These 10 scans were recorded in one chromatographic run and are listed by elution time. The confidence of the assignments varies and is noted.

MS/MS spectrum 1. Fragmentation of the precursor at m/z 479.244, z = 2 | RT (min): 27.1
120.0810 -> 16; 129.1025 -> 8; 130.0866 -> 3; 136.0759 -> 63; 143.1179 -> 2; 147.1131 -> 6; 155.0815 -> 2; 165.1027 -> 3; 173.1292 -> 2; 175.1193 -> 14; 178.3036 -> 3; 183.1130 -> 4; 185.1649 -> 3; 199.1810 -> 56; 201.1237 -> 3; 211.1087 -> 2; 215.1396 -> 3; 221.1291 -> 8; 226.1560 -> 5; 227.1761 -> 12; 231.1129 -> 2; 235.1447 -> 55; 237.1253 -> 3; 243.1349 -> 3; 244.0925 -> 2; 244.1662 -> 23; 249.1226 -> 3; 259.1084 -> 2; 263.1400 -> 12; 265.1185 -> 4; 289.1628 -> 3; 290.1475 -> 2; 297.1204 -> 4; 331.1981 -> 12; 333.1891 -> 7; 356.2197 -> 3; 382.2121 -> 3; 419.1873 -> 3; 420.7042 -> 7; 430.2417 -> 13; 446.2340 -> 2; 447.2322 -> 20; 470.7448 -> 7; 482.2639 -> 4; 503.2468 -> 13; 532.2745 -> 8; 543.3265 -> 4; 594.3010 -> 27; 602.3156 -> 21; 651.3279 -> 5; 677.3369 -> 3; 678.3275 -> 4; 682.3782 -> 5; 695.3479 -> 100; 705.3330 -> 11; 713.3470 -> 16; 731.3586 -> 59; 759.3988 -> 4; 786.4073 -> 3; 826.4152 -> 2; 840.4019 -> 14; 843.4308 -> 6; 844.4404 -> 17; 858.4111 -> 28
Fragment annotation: {"y1": 175.1193, "y3": 333.1891, "y4": 447.2322, "y5": 594.3010, "y6": 695.3479, "y7": 858.4111, "b2": 263.1400, "y6-18": 677.3369, "y6-17": 678.3275, "y7-18": 840.4019, "y7-18^2+": 420.7042, "a2": 235.1447, "TF-28 internal": 221.1291, "TF-18 internal": 231.1129, "YT-28 internal": 237.1253, "TF internal": 249.1226, "YT internal": 265.1185, "imm(F)": 120.0810, "imm(Y)": 136.0759}
Putative peptide: VYTFNSAR
Assignment confidence: 0.99

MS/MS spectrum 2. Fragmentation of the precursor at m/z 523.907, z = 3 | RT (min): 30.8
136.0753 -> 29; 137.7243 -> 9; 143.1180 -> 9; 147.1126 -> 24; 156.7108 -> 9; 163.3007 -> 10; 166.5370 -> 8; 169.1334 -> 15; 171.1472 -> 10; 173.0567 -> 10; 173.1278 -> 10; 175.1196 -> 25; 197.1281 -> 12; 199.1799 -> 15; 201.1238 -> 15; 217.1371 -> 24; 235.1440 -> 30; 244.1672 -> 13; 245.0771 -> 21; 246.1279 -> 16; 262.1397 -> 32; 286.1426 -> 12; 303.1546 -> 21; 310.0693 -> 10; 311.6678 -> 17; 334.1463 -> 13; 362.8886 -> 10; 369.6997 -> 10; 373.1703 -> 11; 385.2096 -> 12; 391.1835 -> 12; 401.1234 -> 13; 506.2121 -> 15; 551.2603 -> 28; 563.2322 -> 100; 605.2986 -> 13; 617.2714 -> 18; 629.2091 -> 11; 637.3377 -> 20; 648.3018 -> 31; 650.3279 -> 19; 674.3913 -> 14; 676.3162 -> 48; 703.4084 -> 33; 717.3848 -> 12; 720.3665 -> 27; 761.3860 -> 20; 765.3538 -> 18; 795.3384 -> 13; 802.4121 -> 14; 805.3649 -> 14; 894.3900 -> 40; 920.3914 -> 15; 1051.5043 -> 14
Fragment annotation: {"y1": 147.1126, "y2": 262.1397, "y3": 391.1835, "y4": 506.2121, "y5": 563.2322, "y6": 676.3162, "y7": 805.3649, "y8": 920.3914, "b5": 551.2603, "b6": 650.3279, "b7": 765.3538, "b8": 894.3900, "y3-18": 373.1703, "a2": 143.1180, "LGD internal": 286.1426}
Putative peptide: GLHDQVDELGDEDK
Assignment confidence: 0.99

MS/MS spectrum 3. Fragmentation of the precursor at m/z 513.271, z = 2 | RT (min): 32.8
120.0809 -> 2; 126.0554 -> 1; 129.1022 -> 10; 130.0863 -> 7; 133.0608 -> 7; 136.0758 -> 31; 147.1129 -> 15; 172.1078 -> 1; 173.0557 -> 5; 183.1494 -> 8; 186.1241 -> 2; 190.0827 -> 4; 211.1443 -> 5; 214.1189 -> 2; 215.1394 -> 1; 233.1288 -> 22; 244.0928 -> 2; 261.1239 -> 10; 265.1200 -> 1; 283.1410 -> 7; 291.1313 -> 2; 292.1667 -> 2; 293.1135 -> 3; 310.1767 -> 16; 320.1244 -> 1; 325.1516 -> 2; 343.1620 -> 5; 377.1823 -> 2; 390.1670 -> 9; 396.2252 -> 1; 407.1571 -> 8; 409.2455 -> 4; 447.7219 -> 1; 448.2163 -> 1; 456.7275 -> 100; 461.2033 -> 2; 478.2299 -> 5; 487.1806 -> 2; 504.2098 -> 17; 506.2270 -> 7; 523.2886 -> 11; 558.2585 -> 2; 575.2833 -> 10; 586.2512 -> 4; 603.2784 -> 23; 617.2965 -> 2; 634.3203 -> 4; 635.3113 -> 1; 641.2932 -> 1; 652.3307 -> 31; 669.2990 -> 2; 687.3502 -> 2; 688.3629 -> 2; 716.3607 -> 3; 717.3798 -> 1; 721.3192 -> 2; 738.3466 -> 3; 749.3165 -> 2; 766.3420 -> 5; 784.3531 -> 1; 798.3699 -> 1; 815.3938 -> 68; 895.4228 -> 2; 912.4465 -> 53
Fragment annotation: {"y1": 147.1129, "y2": 310.1767, "y3": 409.2455, "y4": 523.2886, "y5": 652.3307, "y6": 815.3938, "y7": 912.4465, "y7^2+": 456.7275, "b2": 211.1443, "b5": 617.2965, "b6": 716.3607, "y1-18": 129.1022, "y1-17": 130.0863, "y2-18": 292.1667, "y5-18": 634.3203, "y6-17": 798.3699, "y7-17": 895.4228, "y7-18^2+": 447.7219, "y7-17^2+": 448.2163, "a2": 183.1494, "a6": 688.3629, "NV-28 internal": 186.1241, "NV internal": 214.1189, "PY-28 internal": 233.1288, "EN internal": 244.0928, "PY internal": 261.1239, "YE-28 internal": 265.1200, "YE internal": 293.1135, "ENV-18 internal": 325.1516, "ENV internal": 343.1620, "NVY internal": 377.1823, "PYE internal": 390.1670, "YEN internal": 407.1571, "PYEN internal": 504.2098, "YENV internal": 506.2270, "PYENV internal": 603.2784, "PYENVY internal": 766.3420, "imm(Y)": 136.0758}
Putative peptide: IPYENVYK
Assignment confidence: 0.99

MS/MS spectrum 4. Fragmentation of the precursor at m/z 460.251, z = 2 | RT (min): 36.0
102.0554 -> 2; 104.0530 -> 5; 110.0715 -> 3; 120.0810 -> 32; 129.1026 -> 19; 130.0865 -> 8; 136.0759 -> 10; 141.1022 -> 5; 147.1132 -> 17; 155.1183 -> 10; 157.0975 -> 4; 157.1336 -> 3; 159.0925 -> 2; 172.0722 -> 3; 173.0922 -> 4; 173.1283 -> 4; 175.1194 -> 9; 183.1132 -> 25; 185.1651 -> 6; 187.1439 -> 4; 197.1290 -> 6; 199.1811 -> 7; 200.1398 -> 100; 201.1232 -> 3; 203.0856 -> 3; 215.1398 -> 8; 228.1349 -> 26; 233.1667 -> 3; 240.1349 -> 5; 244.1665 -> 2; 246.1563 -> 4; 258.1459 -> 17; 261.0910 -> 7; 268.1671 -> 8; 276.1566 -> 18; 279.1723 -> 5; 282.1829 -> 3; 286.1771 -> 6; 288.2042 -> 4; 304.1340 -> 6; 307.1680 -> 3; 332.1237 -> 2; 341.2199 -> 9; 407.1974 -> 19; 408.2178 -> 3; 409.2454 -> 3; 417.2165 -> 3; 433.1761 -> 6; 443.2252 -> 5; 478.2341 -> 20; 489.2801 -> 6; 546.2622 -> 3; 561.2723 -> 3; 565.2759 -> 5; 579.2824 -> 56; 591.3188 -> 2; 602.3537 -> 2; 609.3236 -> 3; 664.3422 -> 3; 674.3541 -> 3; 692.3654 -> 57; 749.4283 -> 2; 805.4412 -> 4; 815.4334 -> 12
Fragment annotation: {"y1": 147.1132, "y2": 276.1566, "y3": 407.1974, "y4": 478.2341, "y5": 579.2824, "y6": 692.3654, "b2": 228.1349, "b3": 341.2199, "y1-18": 129.1026, "y1-17": 130.0865, "y2-18": 258.1459, "y5-18": 561.2723, "y6-18": 674.3541, "a2": 200.1398, "TA internal": 173.0922, "IT-28 internal": 187.1439, "IT-18 internal": 197.1290, "AM internal": 203.0856, "IT internal": 215.1398, "ME internal": 261.0910, "ITA-18 internal": 268.1671, "ITA internal": 286.1771, "TAM internal": 304.1340, "ITAM internal": 417.2165, "TAME internal": 433.1761, "imm(E)": 102.0554, "imm(M)": 104.0530}
Putative peptide: NLITAMEK
Assignment confidence: 0.99

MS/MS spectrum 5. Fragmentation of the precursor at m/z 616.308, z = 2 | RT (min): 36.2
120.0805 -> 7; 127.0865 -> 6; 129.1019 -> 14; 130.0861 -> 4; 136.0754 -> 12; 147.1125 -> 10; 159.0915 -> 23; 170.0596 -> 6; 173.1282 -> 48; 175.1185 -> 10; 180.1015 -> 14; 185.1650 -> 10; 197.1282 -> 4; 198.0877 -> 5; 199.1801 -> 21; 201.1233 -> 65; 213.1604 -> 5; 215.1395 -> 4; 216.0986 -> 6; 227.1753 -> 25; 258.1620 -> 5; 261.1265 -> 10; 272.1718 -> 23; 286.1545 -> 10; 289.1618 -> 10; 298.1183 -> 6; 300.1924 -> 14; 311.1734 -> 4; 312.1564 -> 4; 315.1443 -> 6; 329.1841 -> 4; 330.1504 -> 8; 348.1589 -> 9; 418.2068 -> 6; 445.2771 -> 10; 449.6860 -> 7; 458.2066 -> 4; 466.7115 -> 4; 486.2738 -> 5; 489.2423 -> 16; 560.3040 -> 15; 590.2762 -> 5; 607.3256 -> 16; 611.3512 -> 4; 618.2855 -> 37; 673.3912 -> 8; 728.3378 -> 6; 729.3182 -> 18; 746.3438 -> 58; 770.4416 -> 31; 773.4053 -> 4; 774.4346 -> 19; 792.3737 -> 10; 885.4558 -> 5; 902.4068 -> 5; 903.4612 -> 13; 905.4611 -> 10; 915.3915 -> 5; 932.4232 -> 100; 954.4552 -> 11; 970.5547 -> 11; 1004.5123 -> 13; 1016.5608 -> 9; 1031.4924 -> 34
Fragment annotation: {"y1": 175.1185, "y2": 289.1618, "y3": 418.2068, "y4": 489.2423, "y5": 618.2855, "y6": 746.3438, "y7": 932.4232, "y7^2+": 466.7115, "y8": 1031.4924, "b2": 201.1233, "b3": 300.1924, "b4": 486.2738, "y6-18": 728.3378, "y6-17": 729.3182, "y7-17": 915.3915, "y7-17^2+": 458.2066, "a2": 173.1282, "LV-28 internal": 185.1650, "LV internal": 213.1604, "VW-28 internal": 258.1620, "VW internal": 286.1545, "WQ internal": 315.1443, "imm(W)": 159.0915}
Putative peptide: SLVWQEAENR
Assignment confidence: 0.99

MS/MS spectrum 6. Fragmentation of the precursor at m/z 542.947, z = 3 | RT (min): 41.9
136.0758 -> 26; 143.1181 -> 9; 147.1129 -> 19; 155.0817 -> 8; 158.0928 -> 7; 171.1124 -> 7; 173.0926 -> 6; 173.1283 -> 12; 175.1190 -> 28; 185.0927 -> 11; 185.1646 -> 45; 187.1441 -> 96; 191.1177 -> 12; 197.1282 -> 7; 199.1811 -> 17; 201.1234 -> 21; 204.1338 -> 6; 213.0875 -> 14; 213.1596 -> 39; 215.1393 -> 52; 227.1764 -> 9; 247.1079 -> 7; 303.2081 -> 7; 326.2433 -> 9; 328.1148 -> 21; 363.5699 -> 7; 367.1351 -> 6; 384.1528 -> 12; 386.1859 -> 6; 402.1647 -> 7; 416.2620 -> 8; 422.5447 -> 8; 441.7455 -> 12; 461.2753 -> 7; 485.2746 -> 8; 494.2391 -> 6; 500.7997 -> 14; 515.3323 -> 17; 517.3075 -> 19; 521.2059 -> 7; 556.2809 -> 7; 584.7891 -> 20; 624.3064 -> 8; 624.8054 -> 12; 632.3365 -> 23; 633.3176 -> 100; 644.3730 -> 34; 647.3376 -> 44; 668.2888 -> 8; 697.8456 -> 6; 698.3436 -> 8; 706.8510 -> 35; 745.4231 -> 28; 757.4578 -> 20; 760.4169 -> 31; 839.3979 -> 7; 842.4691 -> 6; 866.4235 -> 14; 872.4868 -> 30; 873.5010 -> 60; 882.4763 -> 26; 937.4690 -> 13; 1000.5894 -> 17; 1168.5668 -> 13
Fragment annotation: {"y1": 175.1190, "y4": 517.3075, "y5": 632.3365, "y6": 745.4231, "y7": 882.4763, "y7^2+": 441.7455, "y9^2+": 556.2809, "y10": 1168.5668, "y10^2+": 584.7891, "y11^2+": 633.3176, "y11^3+": 422.5447, "y12^2+": 706.8510, "b2": 215.1393, "y1-17": 158.0928, "y11-18^2+": 624.3064, "y11-17^2+": 624.8054, "y12-18^2+": 697.8456, "y12-17^2+": 698.3436, "b2-18": 197.1282, "a2": 187.1441, "PG internal": 155.0817, "NDH internal": 367.1351, "PGND internal": 384.1528, "HIDQ internal": 494.2391}
Putative peptide: TLFPGNDHIDQLTR
Assignment confidence: 0.99
Likely also present: LVLLGESAVGK [z=2] - y1 147.1129, y2 204.1338, b2 213.1596, b3 326.2433, y5 461.2753, y7 647.3376, y8 760.4169, y9 873.5010

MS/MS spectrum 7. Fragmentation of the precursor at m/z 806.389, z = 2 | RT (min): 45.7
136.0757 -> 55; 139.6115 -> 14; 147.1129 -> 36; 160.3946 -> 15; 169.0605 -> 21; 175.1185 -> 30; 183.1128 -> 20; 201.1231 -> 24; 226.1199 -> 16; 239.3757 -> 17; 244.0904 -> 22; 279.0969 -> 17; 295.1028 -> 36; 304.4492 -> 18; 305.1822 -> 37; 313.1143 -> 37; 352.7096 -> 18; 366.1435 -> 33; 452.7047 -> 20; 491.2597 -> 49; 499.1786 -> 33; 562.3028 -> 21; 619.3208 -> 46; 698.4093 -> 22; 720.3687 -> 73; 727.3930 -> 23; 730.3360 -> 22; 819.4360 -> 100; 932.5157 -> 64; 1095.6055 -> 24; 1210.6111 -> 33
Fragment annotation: {"y1": 147.1129, "y3": 305.1822, "y4": 491.2597, "y5": 562.3028, "y6": 619.3208, "y7": 720.3687, "y8": 819.4360, "y9": 932.5157, "y11": 1210.6111, "b3": 244.0904, "y2-17": 201.1231, "b2-18": 169.0605, "b4-18": 313.1143, "b6-18": 499.1786, "DY internal": 279.0969, "imm(Y)": 136.0757}
Putative peptide: EGGSADYIVTGAWSAK
Assignment confidence: 0.99

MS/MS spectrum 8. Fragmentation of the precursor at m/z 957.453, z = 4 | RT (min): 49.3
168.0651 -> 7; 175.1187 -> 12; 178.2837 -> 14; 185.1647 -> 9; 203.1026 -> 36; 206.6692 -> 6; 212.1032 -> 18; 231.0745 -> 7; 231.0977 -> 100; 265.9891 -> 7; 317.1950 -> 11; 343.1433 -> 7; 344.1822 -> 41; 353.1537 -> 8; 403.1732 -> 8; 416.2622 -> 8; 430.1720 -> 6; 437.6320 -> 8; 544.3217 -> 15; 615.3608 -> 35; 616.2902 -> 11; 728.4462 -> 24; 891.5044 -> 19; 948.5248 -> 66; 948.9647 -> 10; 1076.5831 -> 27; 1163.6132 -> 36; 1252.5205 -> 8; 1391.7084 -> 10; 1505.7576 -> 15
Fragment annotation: {"y1": 175.1187, "y3": 317.1950, "y4": 416.2622, "y5": 544.3217, "y6": 615.3608, "y7": 728.4462, "y8": 891.5044, "y9": 948.5248, "y10": 1076.5831, "y11": 1163.6132, "y14": 1505.7576, "b2": 231.0977, "b3": 344.1822, "a2": 203.1026, "PN internal": 212.1032, "PNM internal": 343.1433}
Putative peptide: TELVDGSYYSQTHNIQDDPASPNMSQGYLAQVAAR
Assignment confidence: 0.45
Other possibilities: TELVDGSYYSQTHNIQDDPASPNMSQGYIAQVAAR, 0.45
The I/L forms fit the peaks equally well.

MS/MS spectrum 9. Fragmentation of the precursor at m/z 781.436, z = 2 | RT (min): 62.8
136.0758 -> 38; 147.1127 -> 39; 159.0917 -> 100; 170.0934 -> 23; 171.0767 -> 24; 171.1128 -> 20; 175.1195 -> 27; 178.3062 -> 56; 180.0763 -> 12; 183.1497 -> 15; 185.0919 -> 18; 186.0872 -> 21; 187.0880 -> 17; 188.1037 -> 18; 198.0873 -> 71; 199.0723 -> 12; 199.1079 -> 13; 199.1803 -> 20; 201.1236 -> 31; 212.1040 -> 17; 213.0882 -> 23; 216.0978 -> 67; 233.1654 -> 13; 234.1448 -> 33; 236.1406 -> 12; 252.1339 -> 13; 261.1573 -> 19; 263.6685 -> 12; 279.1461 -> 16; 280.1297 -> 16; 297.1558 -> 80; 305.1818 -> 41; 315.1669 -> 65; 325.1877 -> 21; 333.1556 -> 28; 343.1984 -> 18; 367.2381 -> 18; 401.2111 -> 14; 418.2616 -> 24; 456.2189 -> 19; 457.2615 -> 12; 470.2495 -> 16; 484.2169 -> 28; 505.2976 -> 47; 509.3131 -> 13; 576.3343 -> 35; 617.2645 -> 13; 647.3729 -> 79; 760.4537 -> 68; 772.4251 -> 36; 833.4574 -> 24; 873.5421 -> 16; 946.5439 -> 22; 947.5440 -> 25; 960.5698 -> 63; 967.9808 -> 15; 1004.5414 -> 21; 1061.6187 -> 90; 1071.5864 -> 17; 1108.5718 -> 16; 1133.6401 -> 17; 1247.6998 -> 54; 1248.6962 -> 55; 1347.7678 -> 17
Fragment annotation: {"y1": 147.1127, "y2": 234.1448, "y3": 305.1818, "y4": 418.2616, "y5": 505.2976, "y6": 576.3343, "y7": 647.3729, "y8": 760.4537, "y9": 873.5421, "y10": 960.5698, "y11": 1061.6187, "y12": 1247.6998, "b2": 216.0978, "b3": 315.1669, "b2-18": 198.0873, "b2-17": 199.0723, "b3-18": 297.1558, "b4-17": 484.2169, "a2": 188.1037, "precursor-18^2+": 772.4251, "SL internal": 201.1236, "IAAS internal": 343.1984, "imm(W)": 159.0917, "y12 M+1": 1248.6962}
Putative peptide: QSVWTSLIAASIASK
Assignment confidence: 0.99

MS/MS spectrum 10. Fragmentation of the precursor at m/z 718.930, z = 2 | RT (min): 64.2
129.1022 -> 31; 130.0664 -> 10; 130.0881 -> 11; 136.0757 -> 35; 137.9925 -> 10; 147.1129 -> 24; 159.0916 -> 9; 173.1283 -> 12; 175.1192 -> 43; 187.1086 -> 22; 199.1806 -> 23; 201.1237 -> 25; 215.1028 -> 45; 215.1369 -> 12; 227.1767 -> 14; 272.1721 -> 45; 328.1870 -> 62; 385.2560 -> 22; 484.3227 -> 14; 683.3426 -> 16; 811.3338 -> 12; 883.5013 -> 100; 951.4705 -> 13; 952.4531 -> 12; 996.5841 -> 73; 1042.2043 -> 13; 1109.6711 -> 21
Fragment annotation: {"y1": 175.1192, "y2": 272.1721, "y3": 385.2560, "y4": 484.3227, "y8": 883.5013, "y9": 996.5841, "y10": 1109.6711, "b2": 215.1028, "b3": 328.1870, "a2": 187.1086, "LL-28 internal": 199.1806, "LL internal": 227.1767}
Putative peptide: DVLLLGNDLVLPR
Assignment confidence: 0.99

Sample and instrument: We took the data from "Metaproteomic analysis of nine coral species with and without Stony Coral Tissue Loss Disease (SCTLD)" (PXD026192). The sample was digested using trypsin. What were the spectra measured on? Orbitrap Fusion Lumos.